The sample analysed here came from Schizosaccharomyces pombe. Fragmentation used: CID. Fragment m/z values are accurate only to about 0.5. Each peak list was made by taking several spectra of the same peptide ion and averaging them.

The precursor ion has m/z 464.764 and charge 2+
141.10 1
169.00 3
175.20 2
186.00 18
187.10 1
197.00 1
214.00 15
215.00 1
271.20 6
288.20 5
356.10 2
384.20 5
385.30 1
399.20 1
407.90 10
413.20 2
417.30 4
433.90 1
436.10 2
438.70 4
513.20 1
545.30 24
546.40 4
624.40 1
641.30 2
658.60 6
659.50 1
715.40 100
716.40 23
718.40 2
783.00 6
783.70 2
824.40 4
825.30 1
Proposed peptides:
  NVGIQELR: near certain
Modifications: none
Elemental formula: C39H69N13O13
Calculated monoisotopic mass: 927.5138 Da
Intensity explained: 80%
From protein: Putative leucine--tRNA ligase, cytoplasmic (lrs1, Q10490)
Protein positions: 1053-1060
Order not shown by the fragments: G3-I4
Ions assigned: 175.20 y1 | 288.20 y2 | 417.30 y3 | 545.30 y4 | 715.40 y6 | 407.90 y7²⁺ | 214.00 b2 | 384.20 b4 | 186.00 a2 | 385.30 b4 13C | 546.40 y4 13C | 716.40 y6 13C